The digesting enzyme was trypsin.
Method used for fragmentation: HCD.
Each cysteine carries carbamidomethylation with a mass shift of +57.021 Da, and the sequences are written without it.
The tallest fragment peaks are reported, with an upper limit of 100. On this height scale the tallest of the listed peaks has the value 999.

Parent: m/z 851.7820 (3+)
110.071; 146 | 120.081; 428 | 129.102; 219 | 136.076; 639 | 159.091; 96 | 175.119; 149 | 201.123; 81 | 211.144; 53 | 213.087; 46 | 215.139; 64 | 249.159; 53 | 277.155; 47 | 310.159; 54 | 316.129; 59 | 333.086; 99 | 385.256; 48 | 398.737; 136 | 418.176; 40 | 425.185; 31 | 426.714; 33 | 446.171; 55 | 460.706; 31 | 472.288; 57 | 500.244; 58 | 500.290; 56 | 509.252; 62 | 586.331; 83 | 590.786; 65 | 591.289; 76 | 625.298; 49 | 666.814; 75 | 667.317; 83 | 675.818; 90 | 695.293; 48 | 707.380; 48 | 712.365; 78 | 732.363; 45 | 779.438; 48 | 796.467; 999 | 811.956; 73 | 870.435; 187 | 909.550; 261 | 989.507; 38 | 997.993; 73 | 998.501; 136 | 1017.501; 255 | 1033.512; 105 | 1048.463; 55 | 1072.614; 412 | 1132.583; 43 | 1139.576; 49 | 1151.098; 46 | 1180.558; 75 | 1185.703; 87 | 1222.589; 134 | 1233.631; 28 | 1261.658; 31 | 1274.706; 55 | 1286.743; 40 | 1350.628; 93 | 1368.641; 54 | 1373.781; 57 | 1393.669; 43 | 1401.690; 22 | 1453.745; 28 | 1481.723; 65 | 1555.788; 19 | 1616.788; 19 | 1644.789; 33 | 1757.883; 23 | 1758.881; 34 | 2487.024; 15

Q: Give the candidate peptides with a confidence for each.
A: TRELPDGTFYSTLYLPINSPLR
Assignment confidence: 99%

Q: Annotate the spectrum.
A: immonium F (120.081) | immonium Y (136.076) | y1 (175.119) | internal LP (211.144) | internal PD (213.087) | internal TL (215.139) | internal LY-CO (249.159) | internal LY (277.155) | y3 (385.256) | y7²⁺ (398.737) | b8-H2O²⁺ (426.714) | y4 (472.288) | b9-H2O²⁺ (500.244) | b9²⁺ (509.252) | y5 (586.331) | b10²⁺ (590.786) | b10²⁺ iso1 (591.289) | b11-H2O²⁺ (625.298) | b12-H2O²⁺ (675.818) | b6 (712.365) | b13-H2O²⁺ (732.363) | y7-NH3 (779.438) | y7 (796.467) | b8 (870.435) | y8 (909.550) | a9 (989.507) | b9 (1017.501) | y9 (1072.614) | b10 (1180.558) | y10 (1185.703) | y11 (1286.743) | b12-H2O (1350.628) | b12 (1368.641) | y12 (1373.781) | b13 (1481.723) | a14 (1616.788) | b14 (1644.789) | b15 (1757.883) | b15 iso1 (1758.881)

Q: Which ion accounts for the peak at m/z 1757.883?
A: m/z 1757.883 is identified as b15, representing the first 15 residues (TRELPDGTFYSTLYL), charge 1+.